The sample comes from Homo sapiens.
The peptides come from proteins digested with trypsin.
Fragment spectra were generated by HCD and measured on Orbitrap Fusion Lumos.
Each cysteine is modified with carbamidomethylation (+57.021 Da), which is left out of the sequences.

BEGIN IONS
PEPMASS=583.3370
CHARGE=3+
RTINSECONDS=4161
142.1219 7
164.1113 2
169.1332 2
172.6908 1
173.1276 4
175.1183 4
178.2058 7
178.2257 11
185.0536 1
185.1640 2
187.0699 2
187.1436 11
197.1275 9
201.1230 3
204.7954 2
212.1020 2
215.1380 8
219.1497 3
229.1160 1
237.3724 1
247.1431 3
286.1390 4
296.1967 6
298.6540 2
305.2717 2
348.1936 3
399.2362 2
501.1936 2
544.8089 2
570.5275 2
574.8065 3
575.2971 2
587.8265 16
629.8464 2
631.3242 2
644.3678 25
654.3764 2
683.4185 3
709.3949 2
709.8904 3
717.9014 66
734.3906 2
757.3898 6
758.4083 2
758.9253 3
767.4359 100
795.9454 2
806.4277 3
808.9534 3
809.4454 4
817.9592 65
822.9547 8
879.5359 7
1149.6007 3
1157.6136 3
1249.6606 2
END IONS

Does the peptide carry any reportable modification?
Yes. What should be reported: a diglycine remnant of ubiquitin on K10.

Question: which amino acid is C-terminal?
R = arginine.

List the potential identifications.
{"ITVFLSTWNK[GG]LRR": 0.99}

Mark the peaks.
767.4359 y11++ | 717.9014 y10++ | 817.9592 y12++ | 644.3678 y9++ | 587.8265 y8++ | 187.1436 a2 | 197.1275 b2-H2O | 215.1380 b2 | 296.1967 b3-H2O | 173.1276 internal TV-CO | 809.4454 y12-NH3++ | 175.1183 y1 | 1157.6136 y8-NH3 | 219.1497 internal VF-CO | 808.9534 y12-H2O++ | 201.1230 internal TV | 758.9253 y11-NH3++ | 709.8904 b11++ iso1 | 247.1431 internal VF | 348.1936 internal TVF | 709.3949 b11++